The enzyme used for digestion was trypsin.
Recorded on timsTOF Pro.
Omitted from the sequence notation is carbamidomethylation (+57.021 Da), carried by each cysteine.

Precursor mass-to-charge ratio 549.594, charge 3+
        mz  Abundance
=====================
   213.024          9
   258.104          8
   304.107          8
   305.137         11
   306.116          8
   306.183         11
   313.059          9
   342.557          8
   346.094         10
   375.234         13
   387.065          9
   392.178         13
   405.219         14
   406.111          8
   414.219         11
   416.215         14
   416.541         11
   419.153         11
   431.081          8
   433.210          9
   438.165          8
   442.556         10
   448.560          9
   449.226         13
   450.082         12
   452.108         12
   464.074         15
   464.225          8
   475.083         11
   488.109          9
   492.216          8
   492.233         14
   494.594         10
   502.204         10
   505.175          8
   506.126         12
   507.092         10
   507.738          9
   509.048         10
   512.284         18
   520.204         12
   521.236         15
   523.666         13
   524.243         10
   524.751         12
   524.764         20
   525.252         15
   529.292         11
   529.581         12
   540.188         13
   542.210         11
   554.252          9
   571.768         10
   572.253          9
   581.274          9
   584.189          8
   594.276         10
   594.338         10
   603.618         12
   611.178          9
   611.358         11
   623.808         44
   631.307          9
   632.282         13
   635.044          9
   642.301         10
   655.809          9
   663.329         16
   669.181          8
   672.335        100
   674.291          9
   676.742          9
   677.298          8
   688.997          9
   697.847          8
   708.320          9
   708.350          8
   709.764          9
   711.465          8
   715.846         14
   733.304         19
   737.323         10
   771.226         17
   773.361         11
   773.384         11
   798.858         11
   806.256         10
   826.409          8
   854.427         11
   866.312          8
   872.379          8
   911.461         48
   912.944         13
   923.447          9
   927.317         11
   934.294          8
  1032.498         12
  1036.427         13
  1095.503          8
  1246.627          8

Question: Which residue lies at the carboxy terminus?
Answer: Arginine (R).

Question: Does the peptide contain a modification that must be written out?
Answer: Nope.

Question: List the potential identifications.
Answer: TDSPPTHGQDVHVTR, probability 99%

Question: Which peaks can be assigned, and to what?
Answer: y3 at 375.234 | y4 at 512.284 | y5 at 611.358 | y5++ at 306.183 | y7 at 854.427 | y8 at 911.461 | y9++ at 524.764 | y11 at 1246.627 | y11++ at 623.808 | y12++ at 672.335 | y12+++ at 448.560 | y13++ at 715.846 | y14++ at 773.384 | b3 at 304.107 | b10 at 1036.427 | y5-NH3 at 594.338 | y12-H2O++ at 663.329 | b13-H2O++ at 677.298